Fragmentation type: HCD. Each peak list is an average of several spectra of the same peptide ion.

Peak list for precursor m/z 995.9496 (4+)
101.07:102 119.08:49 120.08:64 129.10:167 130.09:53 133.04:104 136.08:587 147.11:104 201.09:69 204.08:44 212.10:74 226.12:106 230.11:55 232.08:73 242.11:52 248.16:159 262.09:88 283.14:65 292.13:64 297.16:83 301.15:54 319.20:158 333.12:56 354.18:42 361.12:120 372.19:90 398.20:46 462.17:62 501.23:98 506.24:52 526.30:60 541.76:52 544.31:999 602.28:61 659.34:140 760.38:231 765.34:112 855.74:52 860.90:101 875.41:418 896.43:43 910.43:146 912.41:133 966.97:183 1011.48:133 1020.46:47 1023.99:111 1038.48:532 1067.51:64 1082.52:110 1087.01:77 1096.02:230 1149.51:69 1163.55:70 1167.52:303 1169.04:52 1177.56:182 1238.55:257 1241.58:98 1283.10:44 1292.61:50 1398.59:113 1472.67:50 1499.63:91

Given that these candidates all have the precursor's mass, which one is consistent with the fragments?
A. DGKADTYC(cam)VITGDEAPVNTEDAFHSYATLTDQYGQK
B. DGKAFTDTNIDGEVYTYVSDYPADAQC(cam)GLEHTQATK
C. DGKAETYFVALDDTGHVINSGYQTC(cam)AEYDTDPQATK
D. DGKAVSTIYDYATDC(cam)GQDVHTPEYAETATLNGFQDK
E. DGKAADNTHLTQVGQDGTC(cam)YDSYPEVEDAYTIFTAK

Answer: C (DGKAETYFVALDDTGHVINSGYQTC(cam)AEYDTDPQATK). Matched b and y ions by option: 3 for A, 6 for B, 30 for C, 6 for D and 5 for E.

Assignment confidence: near certain
Assignments: 147.11 (y1) | 248.16 (y2) | 319.20 (y3) | 544.31 (y5) | 659.34 (y6) | 760.38 (y7) | 875.41 (y8) | 1038.48 (y9) | 1167.52 (y10) | 1238.55 (y11) | 1398.59 (y12) | 1499.63 (y13) | 301.15 (b3) | 372.19 (b4) | 501.23 (b5) | 602.28 (b6) | 765.34 (b7) | 912.41 (b8) | 1011.48 (b9) | 506.24 (b9^2) | 1082.52 (b10) | 541.76 (b10^2) | 860.90 (b16^2) | 910.43 (b17^2) | 966.97 (b18^2) | 1023.99 (b19^2) | 1067.51 (b20^2) | 1096.02 (b21^2) | 1177.56 (b22^2) | 1241.58 (b23^2) | 129.10 (y1-H2O) | 130.09 (y1-NH3) | 526.30 (y5-H2O) | 1020.46 (y9-H2O) | 1149.51 (y10-H2O) | 283.14 (b3-H2O) | 354.18 (b4-H2O) | 242.11 (b5-H2O^2) | 1292.61 (b12-H2O) | 1087.01 (b21-H2O^2) | 1169.04 (b22-NH3^2) | 1283.10 (b24-H2O^2) | 201.09 (int AE) | 204.08 (int C(cam)A-CO) | 212.10 (int QT-H2O) | 226.12 (int PQ) | 230.11 (int QT) | 232.08 (int C(cam)A) | 262.09 (int TC(cam)) | 292.13 (int YQ) | 297.16 (int PQA) | 333.12 (int TC(cam)A) | 361.12 (int C(cam)AE) | 398.20 (int PQAT) | 462.17 (int TC(cam)AE) | 101.07 (imm(Q)) | 120.08 (imm(F)) | 133.04 (imm(C(cam))) | 136.08 (imm(Y))